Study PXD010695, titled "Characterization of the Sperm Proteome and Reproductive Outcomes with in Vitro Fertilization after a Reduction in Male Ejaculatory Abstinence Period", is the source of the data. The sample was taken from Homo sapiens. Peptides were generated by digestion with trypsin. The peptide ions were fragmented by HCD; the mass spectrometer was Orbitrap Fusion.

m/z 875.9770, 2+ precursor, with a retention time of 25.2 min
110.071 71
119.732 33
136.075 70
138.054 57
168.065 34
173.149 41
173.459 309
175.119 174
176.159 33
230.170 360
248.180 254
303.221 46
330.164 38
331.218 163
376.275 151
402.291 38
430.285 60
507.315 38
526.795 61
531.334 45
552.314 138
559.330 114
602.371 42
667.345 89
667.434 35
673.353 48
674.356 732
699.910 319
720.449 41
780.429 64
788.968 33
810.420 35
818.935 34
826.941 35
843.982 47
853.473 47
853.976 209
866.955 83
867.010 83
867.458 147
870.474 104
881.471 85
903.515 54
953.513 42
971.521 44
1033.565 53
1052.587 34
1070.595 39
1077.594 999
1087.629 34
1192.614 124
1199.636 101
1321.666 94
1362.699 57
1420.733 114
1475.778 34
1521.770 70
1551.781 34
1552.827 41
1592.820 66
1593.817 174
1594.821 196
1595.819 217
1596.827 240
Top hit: (+229.16)-TVEDPVTVEYITR
Reliability: near certain
PTMs: a TMT 6/10/11-plex tag on the N-terminus | Molecular formula: C75[13C]4H128N17[15N]O26 | Monoisotopic mass: 1749.9352 Da | Matched intensity: 54% | Bond coverage: 11 of 12 | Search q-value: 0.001
Matched peaks: 136.075 = imm Y, 175.119 = y1, 230.170 = cleaved tag, 303.221 = a1, 330.164 = internal TVE, 331.218 = b1, 402.291 = a2, 430.285 = b2, 531.334 = a3, 552.314 = y4, 559.330 = b3, 674.356 = b4, 780.429 = y6, 867.458 = p-NH3++, 870.474 = b6, 881.471 = y7, 953.513 = b7-H2O, 971.521 = b7, 1052.587 = b8-H2O, 1070.595 = b8, 1077.594 = y9, 1192.614 = y10, 1199.636 = b9, 1321.666 = y11, 1362.699 = b10, 1420.733 = y12, 1475.778 = b11